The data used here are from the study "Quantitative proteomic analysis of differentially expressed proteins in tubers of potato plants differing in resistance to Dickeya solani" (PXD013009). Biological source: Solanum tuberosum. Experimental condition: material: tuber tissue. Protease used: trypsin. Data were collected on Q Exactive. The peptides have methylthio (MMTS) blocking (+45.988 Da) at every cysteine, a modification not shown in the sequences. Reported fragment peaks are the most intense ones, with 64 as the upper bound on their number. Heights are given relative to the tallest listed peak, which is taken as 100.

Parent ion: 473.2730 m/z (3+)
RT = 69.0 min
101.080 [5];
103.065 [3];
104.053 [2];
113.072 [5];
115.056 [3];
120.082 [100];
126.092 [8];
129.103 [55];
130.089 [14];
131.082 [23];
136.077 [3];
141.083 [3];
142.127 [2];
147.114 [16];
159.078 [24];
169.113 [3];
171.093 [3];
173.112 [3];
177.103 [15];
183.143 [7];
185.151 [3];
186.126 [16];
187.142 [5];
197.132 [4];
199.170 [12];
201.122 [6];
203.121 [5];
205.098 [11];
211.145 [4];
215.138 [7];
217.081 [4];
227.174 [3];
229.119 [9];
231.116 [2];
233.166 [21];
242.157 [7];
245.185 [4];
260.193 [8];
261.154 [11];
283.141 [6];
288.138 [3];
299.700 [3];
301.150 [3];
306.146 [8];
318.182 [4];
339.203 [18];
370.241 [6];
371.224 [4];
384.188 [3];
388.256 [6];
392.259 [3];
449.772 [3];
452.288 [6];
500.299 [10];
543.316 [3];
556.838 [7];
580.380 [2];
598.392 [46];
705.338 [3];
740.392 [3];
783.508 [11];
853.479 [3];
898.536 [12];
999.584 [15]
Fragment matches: imm F 120.082; y1-H2O 129.103; y5 598.392; b2 159.078; a2 131.082; int PIQ 339.203; int GK 186.126; y1 147.114; y9 999.584; int GF-CO 177.103; y1-NH3 130.089; y8 898.536; int GF 205.098; y7 783.508; y9²⁺ 500.299; b3 306.146; int LT 215.138; y10²⁺ 556.838; int PIQL 452.288; y3 388.256; int LT-CO 187.142; int PI 211.145; int GFL 318.182; int TD 217.081; y8²⁺ 449.772; b3-H2O 288.138; y5²⁺ 299.700; int DGK 301.150; y7²⁺ 392.259
Interpretation: TGFLTDGKPIQLK (0.99)
Modified residues: none
Molecular formula: C65H108N16O19
Calculated monoisotopic mass: 1416.7977 Da
Precursor error: -0.3 ppm
Share of listed intensity explained: 72%
Bond coverage: 8 of 12
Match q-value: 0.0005
Neutral mass: 1416.797 Da
Order taken from the database: T1-G2, G7-K8, P9-I10, Q11-L12